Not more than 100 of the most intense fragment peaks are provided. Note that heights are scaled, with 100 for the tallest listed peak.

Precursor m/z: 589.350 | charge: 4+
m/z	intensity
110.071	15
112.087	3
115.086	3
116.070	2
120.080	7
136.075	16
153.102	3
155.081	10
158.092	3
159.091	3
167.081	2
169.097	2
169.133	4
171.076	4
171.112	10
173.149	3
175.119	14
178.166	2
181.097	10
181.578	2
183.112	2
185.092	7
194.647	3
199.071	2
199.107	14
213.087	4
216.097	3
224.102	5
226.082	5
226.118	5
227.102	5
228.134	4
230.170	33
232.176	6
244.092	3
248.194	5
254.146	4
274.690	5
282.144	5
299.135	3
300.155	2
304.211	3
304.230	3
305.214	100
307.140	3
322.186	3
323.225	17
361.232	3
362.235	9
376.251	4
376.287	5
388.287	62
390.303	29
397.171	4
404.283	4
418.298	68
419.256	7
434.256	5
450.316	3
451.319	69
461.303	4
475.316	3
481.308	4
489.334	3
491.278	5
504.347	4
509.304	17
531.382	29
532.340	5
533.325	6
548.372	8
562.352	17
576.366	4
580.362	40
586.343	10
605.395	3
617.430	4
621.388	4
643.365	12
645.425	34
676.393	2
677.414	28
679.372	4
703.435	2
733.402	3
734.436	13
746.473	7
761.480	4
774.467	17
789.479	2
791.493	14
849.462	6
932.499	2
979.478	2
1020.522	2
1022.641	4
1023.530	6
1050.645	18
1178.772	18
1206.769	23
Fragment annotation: 305.214 [whole tag]; 451.319 [y1]; 418.298 [b1]; 580.362 [y2]; 645.425 [b3]; 531.382 [b2]; 390.303 [a1]; 677.414 [y3]; 1206.769 [b5]; 1178.772 [a5]; 562.352 [y2-H2O]; 774.467 [b4]; 734.436 [y4]; 746.473 [a4]; 849.462 [y5]; 282.144 [int PTT-H2O]; 617.430 [a3]; 300.155 [int PTT]; 676.393 [int NEK(tmtpro)]; 789.479 [int LNEK(tmtpro)]; 932.499 [y6-H2O]
Candidate peptides: {"(tmtpro)-ILNEK(tmtpro)PTTDGPEK(tmtpro)": 0.99}
Modifications: a TMTpro tag on the N-terminus, a TMTpro tag on K5 and a TMTpro tag on K13
Calculated mass: 2353.3675 Da
Backbone bonds with an ion: 10 of 12
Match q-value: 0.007
Protein match: STE20-like serine/threonine-protein kinase (Slk, O54988)
Residues: 380-392
Species: Mus musculus
Measured neutral mass: 2353.371 Da
Order taken from the database: P6-T8

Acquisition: Derived from Mus musculus. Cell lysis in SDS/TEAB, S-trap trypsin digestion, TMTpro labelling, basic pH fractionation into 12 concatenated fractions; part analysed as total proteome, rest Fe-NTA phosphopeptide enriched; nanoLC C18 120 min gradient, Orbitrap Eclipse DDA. Conditions of this sample: material: chondrocytes; extract: total protein (unenriched); fraction: 09. The digesting enzyme was trypsin.